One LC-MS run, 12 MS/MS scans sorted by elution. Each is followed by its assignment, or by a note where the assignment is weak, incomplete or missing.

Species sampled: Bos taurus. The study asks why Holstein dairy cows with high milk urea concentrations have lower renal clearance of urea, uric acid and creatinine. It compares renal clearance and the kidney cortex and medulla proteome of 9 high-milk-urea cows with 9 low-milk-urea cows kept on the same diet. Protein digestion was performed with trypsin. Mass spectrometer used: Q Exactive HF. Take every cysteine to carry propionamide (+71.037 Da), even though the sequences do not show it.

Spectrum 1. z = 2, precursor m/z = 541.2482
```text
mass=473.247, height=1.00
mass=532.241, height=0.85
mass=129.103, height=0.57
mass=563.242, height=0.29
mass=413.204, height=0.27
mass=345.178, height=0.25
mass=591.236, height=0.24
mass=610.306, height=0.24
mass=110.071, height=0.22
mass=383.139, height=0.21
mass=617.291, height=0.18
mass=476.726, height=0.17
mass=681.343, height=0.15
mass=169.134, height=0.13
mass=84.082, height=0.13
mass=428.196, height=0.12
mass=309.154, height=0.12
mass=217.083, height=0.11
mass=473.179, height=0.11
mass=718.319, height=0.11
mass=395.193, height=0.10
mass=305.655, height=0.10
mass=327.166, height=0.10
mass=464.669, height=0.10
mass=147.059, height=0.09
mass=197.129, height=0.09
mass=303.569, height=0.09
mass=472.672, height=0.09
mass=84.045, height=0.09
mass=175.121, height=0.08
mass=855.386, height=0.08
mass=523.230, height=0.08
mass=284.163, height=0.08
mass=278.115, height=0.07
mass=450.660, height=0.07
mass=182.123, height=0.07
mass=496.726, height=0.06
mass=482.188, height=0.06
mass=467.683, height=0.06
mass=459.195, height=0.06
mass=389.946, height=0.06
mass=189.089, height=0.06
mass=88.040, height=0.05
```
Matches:
1) EPCAHPNSR (confidence 99%)
Modifications: only the fixed ones | Mass error: +4.4 ppm | Intensity explained: 49%
Explained peaks:
y1 +R: 175.121
y4 +PNS: 473.247
y5 +H: 610.306
y5(2+): 305.655
y6 +A: 681.343
y7 +C: 855.386
y7(2+): 428.196
y8(2+) +P: 476.726
b3-18: 383.139
b5-18: 591.236
prec-18(2+): 532.241
Imm-E-18: 84.045
Imm-H: 110.071

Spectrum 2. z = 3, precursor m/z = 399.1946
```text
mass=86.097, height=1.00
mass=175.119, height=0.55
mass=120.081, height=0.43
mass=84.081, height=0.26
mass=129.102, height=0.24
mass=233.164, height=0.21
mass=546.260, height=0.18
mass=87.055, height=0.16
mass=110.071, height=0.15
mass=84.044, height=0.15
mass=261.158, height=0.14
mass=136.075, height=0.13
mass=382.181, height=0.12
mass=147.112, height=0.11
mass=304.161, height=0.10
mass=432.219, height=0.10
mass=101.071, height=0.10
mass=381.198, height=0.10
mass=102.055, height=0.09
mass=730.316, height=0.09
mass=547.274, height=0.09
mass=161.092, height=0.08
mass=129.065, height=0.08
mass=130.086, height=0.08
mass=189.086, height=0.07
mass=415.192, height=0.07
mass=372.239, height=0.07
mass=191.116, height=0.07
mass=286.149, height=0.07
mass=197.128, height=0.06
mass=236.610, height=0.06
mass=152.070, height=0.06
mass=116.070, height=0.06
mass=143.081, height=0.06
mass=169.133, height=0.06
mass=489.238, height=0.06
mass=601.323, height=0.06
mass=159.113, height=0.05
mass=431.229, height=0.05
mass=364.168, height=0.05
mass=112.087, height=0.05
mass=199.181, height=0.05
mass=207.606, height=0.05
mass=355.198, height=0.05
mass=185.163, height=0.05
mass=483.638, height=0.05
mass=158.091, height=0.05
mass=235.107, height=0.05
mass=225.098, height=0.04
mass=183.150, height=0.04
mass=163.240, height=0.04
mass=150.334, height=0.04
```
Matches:
1) IFSTSNGGQER (confidence 99%)
Modifications: none | Mass error: -0.8 ppm | Intensity explained: 63% | Organism: Bos taurus
Explained peaks:
y1 +R: 175.119
y2 +E: 304.161
y3 +Q: 432.219
y4 +G: 489.238
y5 +G: 546.260
b2 +IF: 261.158
y1-17: 158.091
y2-18: 286.149
y3-17: 415.192
y3-18(2+): 207.606
y4-17(2+): 236.610
y7-17: 730.316
b4-18: 431.229
a2: 233.164
internal ST-28: 161.092
internal ST: 189.086
internal FS: 235.107
Imm-E-18: 84.044
Imm-L/I: 86.097
Imm-N: 87.055
Imm-Q: 101.071
Imm-E: 102.055
Imm-R-17: 112.087
Imm-F: 120.081

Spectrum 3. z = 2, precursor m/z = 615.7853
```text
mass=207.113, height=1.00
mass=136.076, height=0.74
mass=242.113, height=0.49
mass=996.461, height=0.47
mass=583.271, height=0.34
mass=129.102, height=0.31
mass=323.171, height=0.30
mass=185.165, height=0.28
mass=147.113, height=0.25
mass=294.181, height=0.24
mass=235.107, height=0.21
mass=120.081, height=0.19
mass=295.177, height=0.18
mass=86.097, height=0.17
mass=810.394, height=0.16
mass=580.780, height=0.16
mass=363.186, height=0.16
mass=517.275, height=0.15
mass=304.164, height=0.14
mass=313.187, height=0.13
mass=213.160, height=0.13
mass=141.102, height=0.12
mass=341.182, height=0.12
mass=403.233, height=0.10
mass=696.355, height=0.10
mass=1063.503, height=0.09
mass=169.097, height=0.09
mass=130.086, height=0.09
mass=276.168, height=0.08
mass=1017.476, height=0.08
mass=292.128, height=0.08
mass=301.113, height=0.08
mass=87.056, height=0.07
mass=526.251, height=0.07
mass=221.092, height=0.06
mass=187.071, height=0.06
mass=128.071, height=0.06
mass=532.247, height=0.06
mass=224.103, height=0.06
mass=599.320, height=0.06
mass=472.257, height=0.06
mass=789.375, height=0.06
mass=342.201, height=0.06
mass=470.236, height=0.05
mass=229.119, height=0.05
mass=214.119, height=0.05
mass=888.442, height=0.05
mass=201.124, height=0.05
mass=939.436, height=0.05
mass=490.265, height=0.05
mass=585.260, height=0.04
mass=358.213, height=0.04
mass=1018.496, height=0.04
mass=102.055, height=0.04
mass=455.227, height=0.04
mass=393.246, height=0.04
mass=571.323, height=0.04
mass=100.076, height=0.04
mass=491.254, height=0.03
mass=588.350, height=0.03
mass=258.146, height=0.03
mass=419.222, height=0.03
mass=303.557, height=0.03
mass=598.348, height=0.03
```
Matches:
1) AYGENIGYSEK (confidence 99%)
Modifications: none | Mass error: -0.3 ppm | Intensity explained: 52% | Organism: Bos taurus
Explained peaks:
y1 +K: 147.113
y3 +SE: 363.186
y4 +Y: 526.251
y5 +G: 583.271
y6 +I: 696.355
y7 +N: 810.394
y8 +E: 939.436
y9 +G: 996.461
b2 +AY: 235.107
b3 +G: 292.128
y1-18: 129.102
y1-17: 130.086
y2-18: 258.146
a2: 207.113
internal GE: 187.071
internal YG: 221.092
internal GEN: 301.113
Imm-L/I: 86.097
Imm-N: 87.056
Imm-E: 102.055
Imm-Y: 136.076

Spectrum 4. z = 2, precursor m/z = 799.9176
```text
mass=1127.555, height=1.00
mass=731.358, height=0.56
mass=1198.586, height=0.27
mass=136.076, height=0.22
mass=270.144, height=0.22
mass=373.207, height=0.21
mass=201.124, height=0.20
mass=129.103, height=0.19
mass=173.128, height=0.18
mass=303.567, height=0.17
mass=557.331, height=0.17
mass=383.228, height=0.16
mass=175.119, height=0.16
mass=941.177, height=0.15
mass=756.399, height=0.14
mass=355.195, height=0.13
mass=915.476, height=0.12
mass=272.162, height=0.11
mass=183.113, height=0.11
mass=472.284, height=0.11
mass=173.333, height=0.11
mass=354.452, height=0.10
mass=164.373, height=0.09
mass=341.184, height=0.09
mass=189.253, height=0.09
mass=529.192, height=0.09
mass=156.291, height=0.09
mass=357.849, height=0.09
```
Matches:
1) VTSLAPDALPEEQTK (confidence 90%)
Modifications: none | Mass error: +0.5 ppm | Intensity explained: 65%
Explained peaks:
y6: 731.358
y8 +AL: 915.476
y10 +PD: 1127.555
y11 +A: 1198.586
b2 +VT: 201.124
b5 +SLA: 472.284
y1-18: 129.103
b2-18: 183.113
b3-18: 270.144
b4-18: 383.228
a2: 173.128
internal SLA: 272.162
internal TSLA: 373.207

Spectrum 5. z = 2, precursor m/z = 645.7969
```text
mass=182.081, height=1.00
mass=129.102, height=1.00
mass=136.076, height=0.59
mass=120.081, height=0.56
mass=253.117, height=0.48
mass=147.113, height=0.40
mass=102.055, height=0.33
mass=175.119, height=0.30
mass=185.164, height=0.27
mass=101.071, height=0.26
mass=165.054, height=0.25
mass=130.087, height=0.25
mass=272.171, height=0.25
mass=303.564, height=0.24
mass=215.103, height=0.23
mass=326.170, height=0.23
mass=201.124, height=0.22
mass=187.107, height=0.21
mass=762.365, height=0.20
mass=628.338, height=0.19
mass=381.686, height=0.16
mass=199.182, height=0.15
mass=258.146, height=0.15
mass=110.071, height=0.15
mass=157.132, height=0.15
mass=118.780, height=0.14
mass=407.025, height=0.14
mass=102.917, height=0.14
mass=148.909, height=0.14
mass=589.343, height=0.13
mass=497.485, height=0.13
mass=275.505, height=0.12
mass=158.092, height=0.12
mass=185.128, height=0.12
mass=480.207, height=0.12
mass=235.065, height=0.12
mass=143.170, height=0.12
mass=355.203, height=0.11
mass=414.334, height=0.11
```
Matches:
1) KLMM(ox)NQFEAY (confidence 50%)
2) KLM(ox)MNQFEAY (confidence 40%)
Organism: Bos taurus
Explained peaks, assuming the first:
y1 +Y: 182.081
y2 +A: 253.117
b6: 762.365
b6(2+): 381.686
Imm-Q: 101.071
Imm-E: 102.055
Imm-F: 120.081
Imm-Y: 136.076

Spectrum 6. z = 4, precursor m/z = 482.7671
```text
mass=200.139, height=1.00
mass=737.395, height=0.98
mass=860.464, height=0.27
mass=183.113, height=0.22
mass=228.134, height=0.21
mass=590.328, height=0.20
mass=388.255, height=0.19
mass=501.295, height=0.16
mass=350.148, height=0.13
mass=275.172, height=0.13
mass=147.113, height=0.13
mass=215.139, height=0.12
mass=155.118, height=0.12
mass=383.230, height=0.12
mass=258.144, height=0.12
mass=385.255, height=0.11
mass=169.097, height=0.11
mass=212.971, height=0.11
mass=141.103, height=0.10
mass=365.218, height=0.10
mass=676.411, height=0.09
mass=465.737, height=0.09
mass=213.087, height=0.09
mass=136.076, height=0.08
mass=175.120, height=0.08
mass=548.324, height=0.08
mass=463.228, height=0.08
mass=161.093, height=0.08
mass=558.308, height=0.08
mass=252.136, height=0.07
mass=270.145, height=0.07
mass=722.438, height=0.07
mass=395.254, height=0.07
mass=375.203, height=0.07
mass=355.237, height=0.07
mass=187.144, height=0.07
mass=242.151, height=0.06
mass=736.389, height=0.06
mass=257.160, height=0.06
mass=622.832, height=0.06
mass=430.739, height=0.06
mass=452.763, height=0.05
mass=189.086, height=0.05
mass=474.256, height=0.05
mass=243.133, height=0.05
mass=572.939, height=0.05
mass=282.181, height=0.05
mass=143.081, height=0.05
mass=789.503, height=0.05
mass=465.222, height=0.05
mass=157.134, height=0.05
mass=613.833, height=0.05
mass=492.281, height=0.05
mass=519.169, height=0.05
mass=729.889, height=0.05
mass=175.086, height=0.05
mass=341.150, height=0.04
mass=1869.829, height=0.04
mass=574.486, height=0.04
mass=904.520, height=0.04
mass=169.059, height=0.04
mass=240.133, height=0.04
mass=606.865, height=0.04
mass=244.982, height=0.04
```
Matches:
1) STPAITLENPDIKYPLR (confidence 99%)
Modifications: none | Mass error: -1.1 ppm | Intensity explained: 19% | Organism: Bos taurus
Explained peaks:
y1 +R: 175.120
y3 +PL: 385.255
y4 +Y: 548.324
y5 +K: 676.411
y6 +I: 789.503
y6(2+): 395.254
y7 +D: 904.520
y7(2+): 452.763
y8(2+) +P: 501.295
y9(2+) +N: 558.308
y10(2+) +E: 622.832
y12(2+) +TL: 729.889
b2 +ST: 189.086
y8-18(2+): 492.281
y10-18(2+): 613.833
a2: 161.093
a3: 258.144
Imm-Y: 136.076

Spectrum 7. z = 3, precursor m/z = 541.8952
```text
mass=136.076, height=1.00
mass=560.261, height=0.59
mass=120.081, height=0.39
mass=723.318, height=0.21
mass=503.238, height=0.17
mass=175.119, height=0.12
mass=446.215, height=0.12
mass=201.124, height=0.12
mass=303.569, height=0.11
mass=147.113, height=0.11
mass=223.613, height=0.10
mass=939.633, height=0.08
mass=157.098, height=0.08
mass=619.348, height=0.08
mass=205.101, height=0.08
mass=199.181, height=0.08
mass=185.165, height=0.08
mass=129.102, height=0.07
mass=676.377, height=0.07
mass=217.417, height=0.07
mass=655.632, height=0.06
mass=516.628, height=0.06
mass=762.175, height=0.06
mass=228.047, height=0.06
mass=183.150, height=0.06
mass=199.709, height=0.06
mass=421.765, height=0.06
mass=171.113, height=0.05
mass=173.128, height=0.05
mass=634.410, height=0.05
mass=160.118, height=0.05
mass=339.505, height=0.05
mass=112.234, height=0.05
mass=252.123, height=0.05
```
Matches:
1) TMDWFGYYGGPCR (confidence 90%)
Modifications: only the fixed ones | Mass error: -0.5 ppm | Intensity explained: 63% | Organism: Bos taurus
Explained peaks:
y1 +R: 175.119
y3 +PC: 446.215
y3(2+): 223.613
y4 +G: 503.238
y4(2+): 252.123
y5 +G: 560.261
y6 +Y: 723.318
a2: 205.101
Imm-F: 120.081
Imm-Y: 136.076

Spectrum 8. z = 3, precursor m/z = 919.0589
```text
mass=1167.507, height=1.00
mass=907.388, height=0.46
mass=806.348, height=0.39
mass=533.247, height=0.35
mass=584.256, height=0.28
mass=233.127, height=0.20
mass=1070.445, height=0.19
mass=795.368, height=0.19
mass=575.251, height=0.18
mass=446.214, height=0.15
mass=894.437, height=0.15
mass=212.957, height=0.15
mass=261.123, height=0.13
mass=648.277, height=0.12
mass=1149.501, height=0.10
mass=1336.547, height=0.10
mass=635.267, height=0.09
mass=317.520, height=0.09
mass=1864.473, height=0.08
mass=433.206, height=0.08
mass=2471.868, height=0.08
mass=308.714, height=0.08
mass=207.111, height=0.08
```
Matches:
1) YAQDFGLVEEDCFPYTGTDSPCR (confidence 90%)
Modifications: only the fixed ones | Mass error: -1.1 ppm | Intensity explained: 88%
Explained peaks:
y3 +PCR: 446.214
y4 +S: 533.247
y5 +D: 648.277
y7 +GT: 806.348
y8 +T: 907.388
y9 +Y: 1070.445
y10 +P: 1167.507
y10(2+): 584.256
b7: 795.368
b8 +V: 894.437
y10-18: 1149.501
y10-18(2+): 575.251
a2: 207.111
internal PY-28: 233.127
internal PY: 261.123
internal DFGL: 433.206
internal PYTGTD: 635.267

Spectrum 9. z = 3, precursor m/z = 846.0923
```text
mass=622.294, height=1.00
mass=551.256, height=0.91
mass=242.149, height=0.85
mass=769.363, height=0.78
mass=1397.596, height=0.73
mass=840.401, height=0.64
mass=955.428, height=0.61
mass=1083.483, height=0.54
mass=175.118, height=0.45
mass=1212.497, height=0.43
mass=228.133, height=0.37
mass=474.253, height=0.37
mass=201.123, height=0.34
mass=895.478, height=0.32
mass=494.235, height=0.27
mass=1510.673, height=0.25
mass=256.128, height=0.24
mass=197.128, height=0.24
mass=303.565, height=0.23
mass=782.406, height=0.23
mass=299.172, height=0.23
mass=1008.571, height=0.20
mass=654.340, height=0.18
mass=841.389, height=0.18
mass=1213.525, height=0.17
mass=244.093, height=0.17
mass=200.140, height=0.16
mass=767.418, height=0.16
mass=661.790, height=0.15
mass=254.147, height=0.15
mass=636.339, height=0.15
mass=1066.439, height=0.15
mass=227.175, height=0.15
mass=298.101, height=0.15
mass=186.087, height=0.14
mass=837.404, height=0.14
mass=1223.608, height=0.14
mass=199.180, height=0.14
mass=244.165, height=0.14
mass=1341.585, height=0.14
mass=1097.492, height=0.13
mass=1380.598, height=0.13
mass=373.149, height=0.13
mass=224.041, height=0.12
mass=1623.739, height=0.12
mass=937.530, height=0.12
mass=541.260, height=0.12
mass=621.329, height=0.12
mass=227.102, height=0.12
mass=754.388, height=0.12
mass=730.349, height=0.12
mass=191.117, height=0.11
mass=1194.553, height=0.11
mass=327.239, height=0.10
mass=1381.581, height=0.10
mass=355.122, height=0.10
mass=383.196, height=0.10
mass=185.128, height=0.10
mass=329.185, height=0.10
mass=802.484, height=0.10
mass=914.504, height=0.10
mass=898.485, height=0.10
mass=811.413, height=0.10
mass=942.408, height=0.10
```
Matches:
1) GAILGTEASIILGQEQDAFAGGFDR (confidence 90%)
Modifications: none | Mass error: -2.2 ppm | Intensity explained: 59% | Organism: Bos taurus
Explained peaks:
y1 +R: 175.118
y4 +GFD: 494.235
y5 +G: 551.256
y6 +A: 622.294
y7 +F: 769.363
y8 +A: 840.401
y9 +D: 955.428
y10 +Q: 1083.483
y13 +GQE: 1397.596
y14 +L: 1510.673
b3 +GAI: 242.149
y12-18(2+): 661.790
b9-18: 782.406
b10-18: 895.478
b11-18: 1008.571
internal AI: 185.128
internal GQ: 186.087
internal IL-28: 199.180
internal SI: 201.123
internal IL: 227.175
internal QD: 244.093
internal LGQ: 299.172

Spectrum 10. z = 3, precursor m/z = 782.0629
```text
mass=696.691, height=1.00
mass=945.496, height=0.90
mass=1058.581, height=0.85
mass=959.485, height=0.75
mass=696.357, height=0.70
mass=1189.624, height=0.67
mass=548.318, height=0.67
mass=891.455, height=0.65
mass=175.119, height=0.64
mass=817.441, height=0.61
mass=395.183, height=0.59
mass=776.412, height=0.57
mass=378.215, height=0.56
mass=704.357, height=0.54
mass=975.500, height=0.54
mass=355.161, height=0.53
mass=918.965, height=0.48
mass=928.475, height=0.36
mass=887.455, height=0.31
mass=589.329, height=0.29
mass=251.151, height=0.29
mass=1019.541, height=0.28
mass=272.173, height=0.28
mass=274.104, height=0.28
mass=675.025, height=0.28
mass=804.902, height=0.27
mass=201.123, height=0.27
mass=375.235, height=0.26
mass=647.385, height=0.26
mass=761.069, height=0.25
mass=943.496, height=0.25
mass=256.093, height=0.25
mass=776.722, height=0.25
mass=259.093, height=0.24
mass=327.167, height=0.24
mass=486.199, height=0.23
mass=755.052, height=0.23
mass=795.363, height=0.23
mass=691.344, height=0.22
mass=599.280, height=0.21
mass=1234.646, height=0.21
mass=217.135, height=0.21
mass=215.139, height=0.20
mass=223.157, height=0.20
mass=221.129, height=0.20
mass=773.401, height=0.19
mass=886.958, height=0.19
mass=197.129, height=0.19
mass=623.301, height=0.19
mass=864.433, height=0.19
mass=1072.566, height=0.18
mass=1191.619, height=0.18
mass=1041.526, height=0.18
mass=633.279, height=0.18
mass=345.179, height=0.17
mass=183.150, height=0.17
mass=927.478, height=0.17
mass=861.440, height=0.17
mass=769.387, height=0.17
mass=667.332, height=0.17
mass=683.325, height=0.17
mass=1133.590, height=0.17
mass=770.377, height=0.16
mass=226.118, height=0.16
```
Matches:
1) WAHLDIAGVM(ox)TNKDEVPYLR (confidence 99%)
Modifications: oxidation on M10 | Mass error: -0.5 ppm | Intensity explained: 42% | Organism: Bos taurus
Explained peaks:
y1 +R: 175.119
y4 +PYL: 548.318
y5 +V: 647.385
y7 +DE: 891.455
y8 +K: 1019.541
y9 +N: 1133.590
y10 +T: 1234.646
y11(2+) +M(ox): 691.344
y13(2+) +GV: 769.387
y14(2+) +A: 804.902
y15(2+) +I: 861.440
y16(2+) +D: 918.965
y17(2+) +L: 975.500
y18(3+) +H: 696.357
b3 +WAH: 395.183
b5 +LD: 623.301
b8 +IAG: 864.433
y16-64(2+): 886.958
y17-64(2+): 943.496
b9-18: 945.496
y18(3+) iso1: 696.691
y16-64(2+) iso1: 887.455

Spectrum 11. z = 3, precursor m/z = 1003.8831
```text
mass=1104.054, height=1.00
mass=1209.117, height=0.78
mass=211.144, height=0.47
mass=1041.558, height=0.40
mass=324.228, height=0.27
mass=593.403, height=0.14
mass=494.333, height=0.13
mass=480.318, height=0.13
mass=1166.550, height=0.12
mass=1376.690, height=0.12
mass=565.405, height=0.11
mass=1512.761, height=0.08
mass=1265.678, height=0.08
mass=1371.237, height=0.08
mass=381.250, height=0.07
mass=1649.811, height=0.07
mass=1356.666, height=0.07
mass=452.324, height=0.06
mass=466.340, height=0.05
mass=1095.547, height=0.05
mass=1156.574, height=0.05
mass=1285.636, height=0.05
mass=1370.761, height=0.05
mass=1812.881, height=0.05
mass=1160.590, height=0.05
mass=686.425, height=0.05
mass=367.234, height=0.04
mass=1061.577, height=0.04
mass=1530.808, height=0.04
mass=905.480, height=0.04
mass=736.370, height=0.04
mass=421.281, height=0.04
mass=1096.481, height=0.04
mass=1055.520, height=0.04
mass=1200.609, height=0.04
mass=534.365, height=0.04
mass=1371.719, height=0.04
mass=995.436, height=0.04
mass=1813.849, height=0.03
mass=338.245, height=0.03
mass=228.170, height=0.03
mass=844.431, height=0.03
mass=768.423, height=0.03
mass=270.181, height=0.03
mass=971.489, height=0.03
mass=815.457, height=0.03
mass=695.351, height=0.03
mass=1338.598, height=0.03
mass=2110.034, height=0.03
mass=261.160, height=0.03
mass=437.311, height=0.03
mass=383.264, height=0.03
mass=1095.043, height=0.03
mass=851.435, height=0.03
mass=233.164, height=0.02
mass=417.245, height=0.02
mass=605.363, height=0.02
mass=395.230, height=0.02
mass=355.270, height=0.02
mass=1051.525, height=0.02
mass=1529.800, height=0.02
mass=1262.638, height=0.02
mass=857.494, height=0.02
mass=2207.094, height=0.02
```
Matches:
1) LGVPLLPLPPTVYHGVAEDPEEGLVLER (confidence 99%)
Modifications: none | Mass error: +1.7 ppm | Intensity explained: 77% | Organism: Bos taurus
Explained peaks:
y3 +LER: 417.245
y6 +GLV: 686.425
y7 +E: 815.457
y9 +PE: 1041.558
y10 +D: 1156.574
y11 +E: 1285.636
y12 +A: 1356.666
y14 +GV: 1512.761
y15 +H: 1649.811
y16 +Y: 1812.881
y19 +PTV: 2110.034
y19(2+): 1055.520
y20 +P: 2207.094
y20(2+): 1104.054
y21(2+) +L: 1160.590
y22(2+) +P: 1209.117
y23(2+) +L: 1265.678
b3 +LGV: 270.181
b4 +P: 367.234
b5 +L: 480.318
b6 +L: 593.403
y20-18(2+): 1095.043
y20-17(2+): 1095.547
y22-17(2+): 1200.609
a5: 452.324
a6: 565.405
internal PL: 211.144
internal PLL: 324.228
internal GLVL: 383.264
internal PPTV: 395.230
internal PLLP: 421.281
internal LLPL: 437.311
internal PLLPL: 534.365
internal PLPPTV: 605.363
internal PPTVYH: 695.351

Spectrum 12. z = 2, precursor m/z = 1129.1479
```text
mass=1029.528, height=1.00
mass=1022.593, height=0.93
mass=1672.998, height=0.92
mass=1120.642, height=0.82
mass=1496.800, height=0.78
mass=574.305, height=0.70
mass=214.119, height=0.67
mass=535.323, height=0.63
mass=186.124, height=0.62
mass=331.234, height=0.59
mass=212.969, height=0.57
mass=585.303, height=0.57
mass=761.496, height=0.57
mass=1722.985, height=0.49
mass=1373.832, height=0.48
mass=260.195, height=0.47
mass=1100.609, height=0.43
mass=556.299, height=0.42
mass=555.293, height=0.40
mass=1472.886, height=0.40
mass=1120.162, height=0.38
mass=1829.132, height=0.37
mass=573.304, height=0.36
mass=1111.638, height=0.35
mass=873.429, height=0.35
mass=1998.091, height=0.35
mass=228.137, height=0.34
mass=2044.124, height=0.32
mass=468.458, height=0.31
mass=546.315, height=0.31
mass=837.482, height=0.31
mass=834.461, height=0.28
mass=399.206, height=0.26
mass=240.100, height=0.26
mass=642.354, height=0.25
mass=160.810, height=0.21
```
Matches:
1) NVGSAGVTVVIIRDDLLGFALK (confidence 90%)
Modifications: none | Mass error: -1.3 ppm | Intensity explained: 55% | Organism: Bos taurus
Explained peaks:
y2 +LK: 260.195
y3 +A: 331.234
y5 +GF: 535.323
y7 +LL: 761.496
y12: 1373.832
y13 +V: 1472.886
y15 +TV: 1672.998
y20(2+): 1022.593
b2 +NV: 214.119
b7: 585.303
b15: 1496.800
b17 +LL: 1722.985
b20 +GFA: 1998.091
a2: 186.124
prec-18(2+): 1120.162
prec-17(2+): 1120.642